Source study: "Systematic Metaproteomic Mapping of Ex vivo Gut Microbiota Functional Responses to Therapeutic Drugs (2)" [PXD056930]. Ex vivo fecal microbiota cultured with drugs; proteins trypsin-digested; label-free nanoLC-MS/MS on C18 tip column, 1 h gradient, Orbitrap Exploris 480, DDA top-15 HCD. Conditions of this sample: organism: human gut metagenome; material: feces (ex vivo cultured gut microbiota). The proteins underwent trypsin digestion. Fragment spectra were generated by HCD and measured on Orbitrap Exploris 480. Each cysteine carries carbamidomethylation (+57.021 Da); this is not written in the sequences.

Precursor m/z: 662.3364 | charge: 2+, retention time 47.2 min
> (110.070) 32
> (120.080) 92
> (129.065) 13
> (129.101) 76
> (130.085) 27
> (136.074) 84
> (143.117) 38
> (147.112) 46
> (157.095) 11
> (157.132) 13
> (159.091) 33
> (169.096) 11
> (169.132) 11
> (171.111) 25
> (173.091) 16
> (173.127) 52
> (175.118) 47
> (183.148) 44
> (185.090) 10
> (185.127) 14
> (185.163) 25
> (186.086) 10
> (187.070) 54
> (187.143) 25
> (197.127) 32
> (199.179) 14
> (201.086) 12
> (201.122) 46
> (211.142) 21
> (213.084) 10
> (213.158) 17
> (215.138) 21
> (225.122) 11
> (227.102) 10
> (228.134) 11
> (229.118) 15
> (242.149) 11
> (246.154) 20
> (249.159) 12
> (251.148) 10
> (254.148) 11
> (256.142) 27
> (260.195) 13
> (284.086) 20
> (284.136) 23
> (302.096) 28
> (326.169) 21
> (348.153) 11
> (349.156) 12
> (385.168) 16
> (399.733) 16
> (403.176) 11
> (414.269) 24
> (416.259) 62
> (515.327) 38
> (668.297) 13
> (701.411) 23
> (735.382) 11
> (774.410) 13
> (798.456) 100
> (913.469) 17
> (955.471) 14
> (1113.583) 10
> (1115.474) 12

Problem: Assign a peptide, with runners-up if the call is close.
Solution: [Gln->pyro-Glu]-QLGEDPWVGIAR
How sure: 99%

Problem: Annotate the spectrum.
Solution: 159.091 = immonium W, 175.118 = y1, 197.127 = a2, 225.122 = b2, 242.149 = internal GIA, 246.154 = y2, 254.148 = a3, 284.086 = internal GED-H2O, 302.096 = internal GED, 399.733 = y7^2+, 416.259 = y4, 515.327 = y5, 701.411 = y6, 798.456 = y7

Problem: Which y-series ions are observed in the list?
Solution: y1, y2, y4, y5, y6 and y7.

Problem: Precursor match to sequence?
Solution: Referenced to the computed m/z of 662.3382, the error is -2.8 ppm.

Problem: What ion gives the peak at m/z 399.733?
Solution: The signal at m/z 399.733 is annotated y7^2+: the last 7 residues (PWVGIAR), charge 2+.

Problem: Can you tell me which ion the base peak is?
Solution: Peak at m/z 798.456, assigned y7: the last 7 residues (PWVGIAR), charge 1+.